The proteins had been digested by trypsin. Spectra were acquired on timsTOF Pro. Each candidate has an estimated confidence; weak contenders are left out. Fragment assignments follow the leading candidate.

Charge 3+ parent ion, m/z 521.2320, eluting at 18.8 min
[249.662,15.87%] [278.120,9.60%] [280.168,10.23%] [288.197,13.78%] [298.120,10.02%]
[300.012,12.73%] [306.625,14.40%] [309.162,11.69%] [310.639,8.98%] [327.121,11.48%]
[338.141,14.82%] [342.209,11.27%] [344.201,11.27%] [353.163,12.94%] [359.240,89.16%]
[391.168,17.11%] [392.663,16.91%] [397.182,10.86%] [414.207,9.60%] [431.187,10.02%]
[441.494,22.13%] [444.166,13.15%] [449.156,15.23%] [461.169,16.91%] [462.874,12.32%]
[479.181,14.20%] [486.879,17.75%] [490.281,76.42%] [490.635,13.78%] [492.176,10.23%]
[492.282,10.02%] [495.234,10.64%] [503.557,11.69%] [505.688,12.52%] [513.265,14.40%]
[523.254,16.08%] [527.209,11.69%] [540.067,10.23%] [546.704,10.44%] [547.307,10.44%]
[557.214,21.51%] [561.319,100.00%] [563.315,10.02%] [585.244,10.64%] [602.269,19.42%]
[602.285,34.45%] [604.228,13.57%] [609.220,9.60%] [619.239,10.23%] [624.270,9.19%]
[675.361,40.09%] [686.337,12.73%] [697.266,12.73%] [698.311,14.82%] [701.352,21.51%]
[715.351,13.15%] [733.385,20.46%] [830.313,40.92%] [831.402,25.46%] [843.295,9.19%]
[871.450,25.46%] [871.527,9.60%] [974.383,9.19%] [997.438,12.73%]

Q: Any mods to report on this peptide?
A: Modified: yes (carbamidomethylation on C5).

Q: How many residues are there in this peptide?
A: The peptide is 15 residues long.

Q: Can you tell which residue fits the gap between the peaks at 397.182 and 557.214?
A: For a gap of 160.032, the match is cysteine (C) with carbamidomethylation, with residue mass 160.031.

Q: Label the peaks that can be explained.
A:
359.240  y_3
490.281  y_4
561.319  y_5
675.361  y_6
397.182  b_4
557.214  b_5
830.313  b_8
444.166  b_9²⁺
715.351  y_7-NH3

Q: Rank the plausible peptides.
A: SAHTC[Carbamidomethyl]TGDGNAMALR (0.99)